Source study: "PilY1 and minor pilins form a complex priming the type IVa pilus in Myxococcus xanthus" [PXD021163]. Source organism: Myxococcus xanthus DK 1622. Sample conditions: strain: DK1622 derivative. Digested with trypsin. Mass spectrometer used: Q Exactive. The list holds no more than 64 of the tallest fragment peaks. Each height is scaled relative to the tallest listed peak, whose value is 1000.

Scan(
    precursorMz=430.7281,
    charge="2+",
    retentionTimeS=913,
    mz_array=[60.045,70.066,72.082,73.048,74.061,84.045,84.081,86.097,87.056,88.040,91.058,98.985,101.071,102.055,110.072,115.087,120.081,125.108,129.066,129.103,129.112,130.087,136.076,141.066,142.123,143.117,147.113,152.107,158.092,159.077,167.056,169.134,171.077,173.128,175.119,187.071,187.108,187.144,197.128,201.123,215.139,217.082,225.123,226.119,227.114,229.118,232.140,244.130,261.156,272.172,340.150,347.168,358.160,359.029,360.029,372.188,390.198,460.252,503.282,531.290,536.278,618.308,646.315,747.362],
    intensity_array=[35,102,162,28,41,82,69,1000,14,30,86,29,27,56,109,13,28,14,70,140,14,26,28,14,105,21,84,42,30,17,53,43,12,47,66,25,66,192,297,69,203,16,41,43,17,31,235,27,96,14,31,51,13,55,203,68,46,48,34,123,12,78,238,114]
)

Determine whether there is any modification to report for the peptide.
No, none.

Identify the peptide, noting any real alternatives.
LTDALDGR (0.99)

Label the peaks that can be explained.
175.119 (y1); 232.140 (y2); 347.168 (y3); 460.252 (y4); 531.290 (y5); 646.315 (y6); 747.362 (y7); 215.139 (b2); 158.092 (y1-NH3); 197.128 (b2-H2O); 187.144 (a2); 159.077 (internal DA-CO); 187.071 (internal DA); 201.123 (internal LD-CO); 217.082 (internal TD); 229.118 (internal LD); 74.061 (imm T); 86.097 (imm L/I); 88.040 (imm D)

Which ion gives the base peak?
It is imm L/I at m/z 86.097: the immonium ion of leucine or isoleucine.

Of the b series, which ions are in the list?
b2.

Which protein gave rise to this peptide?
Lipoprotein signal peptidase (lspA, Q1DFD1), residues 30 to 37.